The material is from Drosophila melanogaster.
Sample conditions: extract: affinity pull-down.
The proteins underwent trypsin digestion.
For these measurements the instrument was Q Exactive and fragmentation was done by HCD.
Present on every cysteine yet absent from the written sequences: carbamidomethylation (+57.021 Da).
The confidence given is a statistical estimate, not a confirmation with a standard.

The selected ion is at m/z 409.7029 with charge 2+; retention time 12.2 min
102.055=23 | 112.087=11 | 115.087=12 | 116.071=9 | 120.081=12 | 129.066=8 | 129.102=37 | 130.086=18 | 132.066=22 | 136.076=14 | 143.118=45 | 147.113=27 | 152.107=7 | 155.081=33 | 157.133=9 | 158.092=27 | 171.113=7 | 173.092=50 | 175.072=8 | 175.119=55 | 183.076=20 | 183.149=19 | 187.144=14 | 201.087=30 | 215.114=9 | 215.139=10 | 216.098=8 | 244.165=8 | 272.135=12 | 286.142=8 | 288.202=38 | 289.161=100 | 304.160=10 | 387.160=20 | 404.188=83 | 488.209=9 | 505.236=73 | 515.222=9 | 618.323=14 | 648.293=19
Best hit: EALTN[+0.9840]GGR
Estimated probability: 99%
Modified residues: deamidation on N5 | Elemental formula: C32H55N11O14 | Precursor error: -2.1 ppm | Matched intensity: 59% | Neutral mass: 817.391 Da | Stretches of unproven order: E1-A2
Annotated peaks:
- y1+, 175.119
- y3+, 289.161
- y4+, 404.188
- y5+, 505.236
- y6+, 618.323
- b2+, 201.087
- y1-NH3+, 158.092
- y2-NH3+, 215.114
- y3-NH3+, 272.135
- y4-NH3+, 387.160
- y5-NH3+, 488.209
- b2-H2O+, 183.076
- a1+, 102.055
- a2+, 173.092
- LT-CO internal, 187.144
- LT internal, 215.139
- imm(R-NH3), 112.087